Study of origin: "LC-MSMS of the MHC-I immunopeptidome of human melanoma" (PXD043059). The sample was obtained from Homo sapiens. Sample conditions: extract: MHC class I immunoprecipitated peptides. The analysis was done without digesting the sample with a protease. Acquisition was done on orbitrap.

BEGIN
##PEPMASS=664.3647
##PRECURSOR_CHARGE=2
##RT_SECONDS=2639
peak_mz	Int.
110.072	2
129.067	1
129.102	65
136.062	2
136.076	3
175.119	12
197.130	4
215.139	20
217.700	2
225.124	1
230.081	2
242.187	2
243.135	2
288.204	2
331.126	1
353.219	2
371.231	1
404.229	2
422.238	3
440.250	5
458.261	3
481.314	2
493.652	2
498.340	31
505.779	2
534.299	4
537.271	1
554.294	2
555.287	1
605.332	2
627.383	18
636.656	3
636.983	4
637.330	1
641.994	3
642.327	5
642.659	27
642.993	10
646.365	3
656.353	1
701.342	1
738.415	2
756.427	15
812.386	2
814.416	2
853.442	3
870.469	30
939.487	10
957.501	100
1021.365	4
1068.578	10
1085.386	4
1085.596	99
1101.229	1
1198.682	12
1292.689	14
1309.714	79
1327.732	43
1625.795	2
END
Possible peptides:
  EIKSNEEPLLR (high)
Modified residues: none | Formula: C57H98N16O20 | Theoretical neutral mass: 1326.7143 Da | Explained intensity: 63% | Cleavages seen: 9 of 10 | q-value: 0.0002 | From protein: Ribonucleoside-diphosphate reductase subunit M2 B (RRM2B, Q7LG56) | Residues: 26-36 | Order not shown by the fragments: P8-L9
Assigned peaks:
957.501	y8
1085.596	y9
1327.732	parent
498.340	y4
870.469	y7
215.139	a2
627.383	y5
756.427	y6
1198.682	y10
175.119	y1
1068.578	y9-NH3
939.487	y8-H2O
440.250	b4-H2O
534.299	y9-H2O^2
458.261	b4
853.442	y7-NH3
812.386	b7-H2O
288.204	y2
481.314	y4-NH3
243.135	b2
242.187	internal IK
738.415	y6-H2O
554.294	b5-H2O
353.219	b3-H2O
225.124	b2-H2O
371.231	b3
331.126	internal SNE
701.342	b6